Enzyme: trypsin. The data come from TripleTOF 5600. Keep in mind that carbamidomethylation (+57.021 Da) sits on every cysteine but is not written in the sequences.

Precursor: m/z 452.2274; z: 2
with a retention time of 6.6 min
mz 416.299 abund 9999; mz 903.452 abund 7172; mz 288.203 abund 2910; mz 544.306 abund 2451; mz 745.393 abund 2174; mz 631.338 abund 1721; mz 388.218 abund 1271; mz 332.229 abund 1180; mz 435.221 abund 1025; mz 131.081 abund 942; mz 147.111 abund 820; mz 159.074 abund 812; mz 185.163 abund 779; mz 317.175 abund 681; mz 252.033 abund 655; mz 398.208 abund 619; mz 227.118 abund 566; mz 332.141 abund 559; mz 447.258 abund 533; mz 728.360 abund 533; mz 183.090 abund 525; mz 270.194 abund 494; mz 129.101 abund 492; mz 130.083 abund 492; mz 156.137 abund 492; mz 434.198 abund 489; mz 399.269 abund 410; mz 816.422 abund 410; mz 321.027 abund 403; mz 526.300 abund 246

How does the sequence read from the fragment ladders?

The neutral mass of the precursor (m/z 452.2274, 2+) is 902.440 Da.

y ladder as read from the C-terminus, with water plus a proton (19.018) as the base:
y1 147.111: +128.093 = K
y3 332.229: +185.118 = tentatively G + K, order unknown
y4 447.258: +115.029 = D
y5 544.306: +97.048 = P
y6 631.338: +87.032 = S
y7 745.393: +114.055 = N
y8 816.422: +71.029 = A
How far from the last y ion to MH+? 87.03 = S

Partial sequence: SANSPD[185.118]K.

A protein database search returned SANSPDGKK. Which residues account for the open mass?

GK weighs 185.116, for the gap of 185.118.
Its calculated mass is 902.446 Da, and the precursor gives 902.440.

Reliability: 99%
Peaks accounted for:
y1: 147.11
y3: 332.23
y4: 447.26
y5: 544.31
y6: 631.34
y7: 745.39
y8: 816.42
b2: 159.07
y1-H2O: 129.10
y5-H2O: 526.30
y7-NH3: 728.36
a2: 131.08
prec: 903.45